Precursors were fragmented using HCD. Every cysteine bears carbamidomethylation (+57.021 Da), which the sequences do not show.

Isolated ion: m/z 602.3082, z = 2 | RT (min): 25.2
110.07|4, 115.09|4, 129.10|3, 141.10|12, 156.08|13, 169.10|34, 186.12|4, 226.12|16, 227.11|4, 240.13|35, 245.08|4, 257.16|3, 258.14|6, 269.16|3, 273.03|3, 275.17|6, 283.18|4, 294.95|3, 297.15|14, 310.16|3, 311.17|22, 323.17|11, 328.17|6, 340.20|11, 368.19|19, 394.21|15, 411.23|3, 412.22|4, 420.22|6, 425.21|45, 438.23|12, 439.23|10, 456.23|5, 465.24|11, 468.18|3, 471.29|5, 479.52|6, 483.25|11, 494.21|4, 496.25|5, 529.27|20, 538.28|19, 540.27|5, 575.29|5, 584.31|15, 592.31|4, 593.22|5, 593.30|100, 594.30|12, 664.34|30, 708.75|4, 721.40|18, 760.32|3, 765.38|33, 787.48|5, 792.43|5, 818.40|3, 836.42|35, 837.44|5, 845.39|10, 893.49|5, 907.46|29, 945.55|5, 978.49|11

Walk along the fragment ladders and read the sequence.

Precursor m/z 602.3082 at 2+ works out to 1202.602 Da neutral mass.

y ladder (C-terminus first), start = water + proton (19.018):
y1 156.08: +137.06 = H
y2 227.11: +71.03 = A
y4 425.21: +198.10 = tentatively P + T, order unknown
y5 496.25: +71.04 = A
y6 593.30: +97.05 = P
y7 664.34: +71.04 = A
y8 765.38: +101.04 = T
y9 836.42: +71.04 = A
y10 907.46: +71.04 = A
y11 978.49: +71.03 = A
From: last y ion; to: whole peptide (MH+); difference: 225.12 = tentatively P + Q, order unknown

Start at 1.007 (a proton) and follow the b series from the N-terminus:
b(n) 226.12: +225.11 = tentatively P + Q, order unknown
b(n) 297.15: +71.03 = A
b(n) 368.19: +71.04 = A
b(n) 439.23: +71.04 = A
b(n) 540.27: +101.04 = T

Reading, N- to C-terminus: <gap 225.11>AAATAPA<gap 198.10>AH (unresolved stretches are given as masses).

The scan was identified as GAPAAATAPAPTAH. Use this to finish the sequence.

The gap of 225.11 is GAP, calculated 225.111.
The gap of 198.10 is PT, calculated 198.100.
The peptide's calculated mass is 1202.604 Da.

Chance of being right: 99%
Peak annotations: 110.07: immonium H; 141.10: int. AP-CO; 156.08: y(1); 169.10: int. AP; 226.12: b(3); 227.11: y(2); 240.13: int. APA; 269.16: a(4); 297.15: b(4); 311.17: int. APAA; 340.20: a(5); 368.19: b(5); 411.23: a(6); 412.22: int. PAAAT; 425.21: y(4); 438.23: int. PAPTA; 439.23: b(6); 483.25: int. PAAATA; 496.25: y(5); 529.27: y(12)-H2O²⁺; 538.28: y(12)²⁺; 540.27: b(7); 575.29: y(6)-H2O; 593.30: y(6); 664.34: y(7); 765.38: y(8); 836.42: y(9); 907.46: y(10); 978.49: y(11)